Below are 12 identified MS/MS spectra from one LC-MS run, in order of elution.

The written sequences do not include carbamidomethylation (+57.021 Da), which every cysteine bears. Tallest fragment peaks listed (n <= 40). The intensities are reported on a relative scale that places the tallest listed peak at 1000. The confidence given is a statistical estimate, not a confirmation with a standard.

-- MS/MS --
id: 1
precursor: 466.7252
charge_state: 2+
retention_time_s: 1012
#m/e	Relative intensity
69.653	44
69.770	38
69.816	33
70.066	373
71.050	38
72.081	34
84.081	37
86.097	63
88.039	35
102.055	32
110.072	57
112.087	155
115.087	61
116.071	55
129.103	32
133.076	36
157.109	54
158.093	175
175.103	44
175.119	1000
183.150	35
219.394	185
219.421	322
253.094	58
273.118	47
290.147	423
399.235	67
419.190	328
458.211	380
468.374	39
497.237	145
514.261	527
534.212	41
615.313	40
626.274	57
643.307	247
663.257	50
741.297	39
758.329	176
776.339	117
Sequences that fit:
1. RLEDEDR | confident
Labelled peaks:
175.119 y(1)
290.147 y(2)
419.190 y(3)
534.212 y(4)
663.257 y(5)
776.339 y(6)
399.235 b(3)
514.261 b(4)
643.307 b(5)
758.329 b(6)
157.109 y(1)-18
158.093 y(1)-17
273.118 y(2)-17
497.237 b(4)-17
626.274 b(5)-17
741.297 b(6)-17
615.313 a(5)
458.211 parent-17^2+
86.097 imm(L/I)
88.039 imm(D)
102.055 imm(E)
112.087 imm(R-17)

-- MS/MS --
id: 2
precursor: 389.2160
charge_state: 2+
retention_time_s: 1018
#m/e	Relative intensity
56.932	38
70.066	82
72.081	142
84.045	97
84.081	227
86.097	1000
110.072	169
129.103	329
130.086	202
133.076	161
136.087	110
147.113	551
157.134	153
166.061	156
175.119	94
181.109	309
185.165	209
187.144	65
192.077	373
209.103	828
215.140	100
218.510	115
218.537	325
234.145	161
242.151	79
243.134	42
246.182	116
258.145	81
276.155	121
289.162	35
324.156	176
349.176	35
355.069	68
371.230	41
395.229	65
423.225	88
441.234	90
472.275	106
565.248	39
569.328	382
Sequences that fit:
1. AHPPEVK | fairly confident
Labelled peaks:
147.113 y(1)
246.182 y(2)
472.275 y(4)
569.328 y(5)
209.103 b(2)
129.103 y(1)-18
130.086 y(1)-17
181.109 a(2)
324.156 int(PPE)
423.225 int(PPEV)
70.066 imm(P)
72.081 imm(V)
84.045 imm(E-18)
84.081 imm(K-17)
110.072 imm(H)

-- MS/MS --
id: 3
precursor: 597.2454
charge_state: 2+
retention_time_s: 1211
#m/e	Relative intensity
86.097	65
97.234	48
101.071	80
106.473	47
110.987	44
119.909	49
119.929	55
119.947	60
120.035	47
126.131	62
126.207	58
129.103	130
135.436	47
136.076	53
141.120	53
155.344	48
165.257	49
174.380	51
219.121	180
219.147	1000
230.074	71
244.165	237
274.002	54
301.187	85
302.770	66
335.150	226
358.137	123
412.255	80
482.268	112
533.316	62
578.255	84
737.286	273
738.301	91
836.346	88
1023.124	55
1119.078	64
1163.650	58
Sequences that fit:
1. NDQVTEGDCR | fairly confident
Labelled peaks:
335.150 y(2)
737.286 y(6)
836.346 y(7)
230.074 b(2)
358.137 b(3)
101.071 imm(Q)

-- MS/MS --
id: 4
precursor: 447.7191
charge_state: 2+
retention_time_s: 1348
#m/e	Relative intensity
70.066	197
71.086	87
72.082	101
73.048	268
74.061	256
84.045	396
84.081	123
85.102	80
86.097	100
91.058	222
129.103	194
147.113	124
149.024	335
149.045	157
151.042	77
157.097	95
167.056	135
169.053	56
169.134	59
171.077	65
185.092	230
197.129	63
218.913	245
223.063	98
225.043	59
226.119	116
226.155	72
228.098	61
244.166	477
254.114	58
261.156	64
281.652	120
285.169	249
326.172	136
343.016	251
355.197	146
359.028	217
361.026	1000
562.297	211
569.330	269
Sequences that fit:
1. GSTSPGFNK | fairly confident
Labelled peaks:
147.113 y(1)
261.156 y(2)
562.297 y(5)
281.652 y(5)^2+
129.103 y(1)-18
228.098 b(3)-18
70.066 imm(P)
74.061 imm(T)
84.081 imm(K-17)

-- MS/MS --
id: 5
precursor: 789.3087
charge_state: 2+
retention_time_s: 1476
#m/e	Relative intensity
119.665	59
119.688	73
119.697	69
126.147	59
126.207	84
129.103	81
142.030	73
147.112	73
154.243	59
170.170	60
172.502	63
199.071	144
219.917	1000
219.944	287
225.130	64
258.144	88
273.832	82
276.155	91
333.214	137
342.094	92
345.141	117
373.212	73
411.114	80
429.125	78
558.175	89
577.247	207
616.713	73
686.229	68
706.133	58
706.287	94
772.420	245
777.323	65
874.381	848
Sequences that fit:
1. EDDSEQPAEGEDEK | fairly confident
Labelled peaks:
147.112 y(1)
276.155 y(2)
577.247 y(5)
706.287 y(6)
777.323 y(7)
874.381 y(8)
129.103 y(1)-18
258.144 y(2)-18
342.094 b(3)-18
429.125 b(4)-18
558.175 b(5)-18
686.229 b(6)-18
345.141 int(SEQ)

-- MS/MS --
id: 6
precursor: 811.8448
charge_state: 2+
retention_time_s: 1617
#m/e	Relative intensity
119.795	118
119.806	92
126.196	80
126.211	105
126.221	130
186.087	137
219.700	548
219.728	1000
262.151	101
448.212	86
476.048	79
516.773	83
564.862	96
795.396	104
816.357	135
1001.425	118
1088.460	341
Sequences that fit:
1. NADSFSGGAGSSHGESR | fairly confident
Labelled peaks:
262.151 y(2)
448.212 y(4)
816.357 y(8)
1001.425 y(11)
1088.460 y(12)
186.087 b(2)

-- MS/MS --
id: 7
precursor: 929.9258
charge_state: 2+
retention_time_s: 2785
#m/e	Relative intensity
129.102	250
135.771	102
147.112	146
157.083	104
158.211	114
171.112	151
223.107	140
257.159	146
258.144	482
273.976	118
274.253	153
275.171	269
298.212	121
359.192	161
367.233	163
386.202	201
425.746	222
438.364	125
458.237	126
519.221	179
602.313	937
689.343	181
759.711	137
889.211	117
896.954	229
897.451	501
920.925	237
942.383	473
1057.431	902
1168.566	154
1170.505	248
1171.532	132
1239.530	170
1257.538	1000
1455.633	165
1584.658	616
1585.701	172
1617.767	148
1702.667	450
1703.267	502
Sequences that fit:
1. SYSGREFDDLSPTEQK | fairly confident
Labelled peaks:
147.112 y(1)
275.171 y(2)
602.313 y(5)
689.343 y(6)
942.383 b(8)
1057.431 b(9)
1170.505 b(10)
1257.538 b(11)
1455.633 b(13)
1584.658 b(14)
129.102 y(1)-18
257.159 y(2)-18
258.144 y(2)-17
386.202 y(3)-18
1239.530 b(11)-18
223.107 a(2)
920.925 parent-18^2+

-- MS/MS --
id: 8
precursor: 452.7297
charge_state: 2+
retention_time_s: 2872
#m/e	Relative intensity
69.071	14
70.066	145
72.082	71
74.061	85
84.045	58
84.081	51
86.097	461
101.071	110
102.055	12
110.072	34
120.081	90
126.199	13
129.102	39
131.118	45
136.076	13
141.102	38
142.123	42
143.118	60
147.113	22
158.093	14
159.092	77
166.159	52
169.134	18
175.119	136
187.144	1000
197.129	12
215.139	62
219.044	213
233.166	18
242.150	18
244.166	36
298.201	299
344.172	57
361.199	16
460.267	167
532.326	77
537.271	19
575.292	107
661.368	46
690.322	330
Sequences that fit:
1. TIDDVWR | confident
Labelled peaks:
175.119 y(1)
361.199 y(2)
460.267 y(3)
575.292 y(4)
690.322 y(5)
215.139 b(2)
158.093 y(1)-17
344.172 y(2)-17
197.129 b(2)-18
74.061 a(1)
187.144 a(2)
72.082 imm(V)
86.097 imm(L/I)
159.092 imm(W)

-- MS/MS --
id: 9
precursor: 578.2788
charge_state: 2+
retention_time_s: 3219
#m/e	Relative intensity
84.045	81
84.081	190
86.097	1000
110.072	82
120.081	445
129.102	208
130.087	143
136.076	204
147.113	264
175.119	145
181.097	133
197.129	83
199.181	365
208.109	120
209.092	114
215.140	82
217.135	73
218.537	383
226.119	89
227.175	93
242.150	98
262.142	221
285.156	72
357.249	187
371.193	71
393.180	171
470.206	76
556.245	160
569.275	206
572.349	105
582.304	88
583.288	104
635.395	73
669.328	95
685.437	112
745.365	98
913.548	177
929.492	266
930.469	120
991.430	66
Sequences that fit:
1. QPFNLYMDK | confident
Labelled peaks:
147.113 y(1)
262.142 y(2)
393.180 y(3)
556.245 y(4)
669.328 y(5)
226.119 b(2)
129.102 y(1)-18
130.087 y(1)-17
208.109 b(2)-18
209.092 b(2)-17
470.206 b(4)-17
582.304 b(5)-18
583.288 b(5)-17
745.365 b(6)-18
991.430 b(8)-18
569.275 parent-18^2+
84.045 imm(Q-17)
84.081 imm(K-17)
86.097 imm(L/I)
120.081 imm(F)
136.076 imm(Y)

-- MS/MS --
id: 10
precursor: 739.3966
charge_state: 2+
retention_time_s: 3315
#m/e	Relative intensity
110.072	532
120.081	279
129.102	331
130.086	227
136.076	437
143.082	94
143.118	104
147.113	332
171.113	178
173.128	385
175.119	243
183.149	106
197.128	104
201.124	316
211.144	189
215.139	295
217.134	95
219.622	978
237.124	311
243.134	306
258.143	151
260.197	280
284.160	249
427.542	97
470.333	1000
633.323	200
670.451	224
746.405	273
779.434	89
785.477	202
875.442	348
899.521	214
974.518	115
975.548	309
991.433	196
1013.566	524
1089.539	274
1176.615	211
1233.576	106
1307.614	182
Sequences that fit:
1. ISTYNNDSLPIIK | confident
Labelled peaks:
147.113 y(1)
260.197 y(2)
470.333 y(4)
670.451 y(6)
785.477 y(7)
899.521 y(8)
1013.566 y(9)
201.124 b(2)
129.102 y(1)-18
130.086 y(1)-17
284.160 b(3)-18
991.433 b(9)-17
173.128 a(2)
183.149 int(LP-28)
211.144 int(LP)
136.076 imm(Y)

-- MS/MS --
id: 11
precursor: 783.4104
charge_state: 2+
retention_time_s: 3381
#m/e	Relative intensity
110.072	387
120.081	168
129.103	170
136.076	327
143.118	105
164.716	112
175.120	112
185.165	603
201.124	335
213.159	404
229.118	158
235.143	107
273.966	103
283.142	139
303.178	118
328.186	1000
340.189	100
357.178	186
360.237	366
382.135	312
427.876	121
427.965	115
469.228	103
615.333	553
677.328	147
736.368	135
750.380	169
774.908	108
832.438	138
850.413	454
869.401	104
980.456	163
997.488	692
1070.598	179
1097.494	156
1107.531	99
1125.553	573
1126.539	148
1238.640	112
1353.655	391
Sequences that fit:
1. IVDIQFNFNDGRK | confident
Labelled peaks:
360.237 y(3)
736.368 y(6)
850.413 y(7)
997.488 y(8)
1125.553 y(9)
1238.640 y(10)
1353.655 y(11)
677.328 y(11)^2+
213.159 b(2)
328.186 b(3)
129.103 y(1)-18
980.456 y(8)-17
1107.531 y(9)-18
185.165 a(2)
774.908 parent-17^2+
201.124 int(DI-28)
229.118 int(DI)
357.178 int(DIQ)
120.081 imm(F)

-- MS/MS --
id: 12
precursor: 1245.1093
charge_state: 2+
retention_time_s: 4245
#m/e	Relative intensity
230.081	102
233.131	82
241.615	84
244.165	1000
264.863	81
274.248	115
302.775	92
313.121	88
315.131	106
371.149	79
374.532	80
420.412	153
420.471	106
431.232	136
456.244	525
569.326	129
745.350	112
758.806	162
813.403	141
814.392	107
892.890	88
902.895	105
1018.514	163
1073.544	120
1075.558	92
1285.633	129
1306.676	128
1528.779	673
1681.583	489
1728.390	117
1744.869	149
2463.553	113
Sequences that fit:
1. AENPYGLSEPSGESELLFIPDPK | fairly confident
Labelled peaks:
244.165 y(2)
456.244 y(4)
569.326 y(5)
1528.779 y(14)
1744.869 y(16)
315.131 b(3)
745.350 b(7)

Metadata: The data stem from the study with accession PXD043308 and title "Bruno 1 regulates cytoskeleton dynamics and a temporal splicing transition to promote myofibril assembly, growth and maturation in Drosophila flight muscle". This sample is of Drosophila melanogaster origin. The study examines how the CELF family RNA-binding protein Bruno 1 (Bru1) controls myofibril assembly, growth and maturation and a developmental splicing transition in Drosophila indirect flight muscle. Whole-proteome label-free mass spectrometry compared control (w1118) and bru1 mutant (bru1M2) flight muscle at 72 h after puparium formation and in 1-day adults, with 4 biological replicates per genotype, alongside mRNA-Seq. Experimental condition: material: flight muscle. Proteolysis was carried out with trypsin. The mass spectrometer used was Q Exactive HF, with HCD as the fragmentation method.